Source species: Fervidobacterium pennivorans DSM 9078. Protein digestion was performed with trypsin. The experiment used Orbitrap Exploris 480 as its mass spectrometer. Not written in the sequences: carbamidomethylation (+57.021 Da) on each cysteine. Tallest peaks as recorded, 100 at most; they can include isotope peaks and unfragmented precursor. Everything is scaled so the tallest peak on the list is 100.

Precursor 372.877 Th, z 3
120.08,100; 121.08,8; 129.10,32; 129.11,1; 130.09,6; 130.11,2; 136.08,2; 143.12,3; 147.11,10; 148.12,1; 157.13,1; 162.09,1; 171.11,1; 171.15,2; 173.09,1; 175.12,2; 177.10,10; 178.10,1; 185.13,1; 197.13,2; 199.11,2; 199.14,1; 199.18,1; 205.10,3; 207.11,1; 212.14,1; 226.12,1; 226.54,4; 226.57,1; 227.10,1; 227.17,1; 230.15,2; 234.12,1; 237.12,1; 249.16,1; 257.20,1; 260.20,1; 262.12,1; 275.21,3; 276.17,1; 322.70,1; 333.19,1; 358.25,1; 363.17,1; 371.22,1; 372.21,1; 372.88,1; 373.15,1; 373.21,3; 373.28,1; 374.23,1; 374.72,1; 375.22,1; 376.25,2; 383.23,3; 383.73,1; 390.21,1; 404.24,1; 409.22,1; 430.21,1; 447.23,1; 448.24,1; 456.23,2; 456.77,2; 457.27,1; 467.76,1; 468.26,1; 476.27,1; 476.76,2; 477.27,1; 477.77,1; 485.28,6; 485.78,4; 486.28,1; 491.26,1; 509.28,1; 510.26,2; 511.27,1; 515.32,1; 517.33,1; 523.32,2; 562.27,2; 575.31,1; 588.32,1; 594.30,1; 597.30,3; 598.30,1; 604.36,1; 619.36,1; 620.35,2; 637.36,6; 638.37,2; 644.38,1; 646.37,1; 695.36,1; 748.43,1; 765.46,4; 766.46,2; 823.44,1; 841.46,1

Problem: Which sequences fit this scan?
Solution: FGFKNFTKK
Confidence: near certain, 99%

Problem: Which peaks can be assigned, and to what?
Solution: 120.08: immonium F; 129.10: y_1-18; 147.11: y_1; 177.10: a_2; 121.08: immonium F+i; 485.28: y_8(2+); 130.09: y_1-17; 637.36: y_5; 765.46: y_6; 485.78: y_8(2+)+i; 383.23: y_6(2+); 205.10: b_2; 275.21: y_2; 130.11: y_1-18+i; 476.76: y_8-17(2+); 230.15: internal TK; 456.77: y_7(2+); 523.32: y_4; 376.25: y_3; 638.37: y_5+i; 766.46: y_6+i; 486.28: y_8(2+)+2i; 619.36: y_5-18; 374.72: y_6-17(2+); 477.27: y_8-17(2+)+i; 447.23: internal GFKN; 276.17: internal FK; 383.73: y_6(2+)+i; 262.12: internal NF; 594.30: b_5; 178.10: a_2+i; 457.27: y_7(2+)+i; 372.88: precursor(3+); 257.20: y_2-18; 148.12: y_1+i; 476.27: y_8-18(2+); 375.22: y_6-17(2+)+i; 363.17: internal NFT; 234.12: internal NF-28; 491.26: internal KNFT; 212.14: internal TK-18; 358.25: y_3-18; 333.19: internal GFK; 477.77: y_8-17(2+)+2i; 748.43: y_6-17; 390.21: internal FKN

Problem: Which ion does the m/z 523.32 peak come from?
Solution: m/z: 523.32 | Ion: y_4 | Description: the last 4 residues (FTKK), charge 1+

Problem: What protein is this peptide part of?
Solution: Large ribosomal subunit protein uL15 (rplO, H9UD78), residues 68 to 76.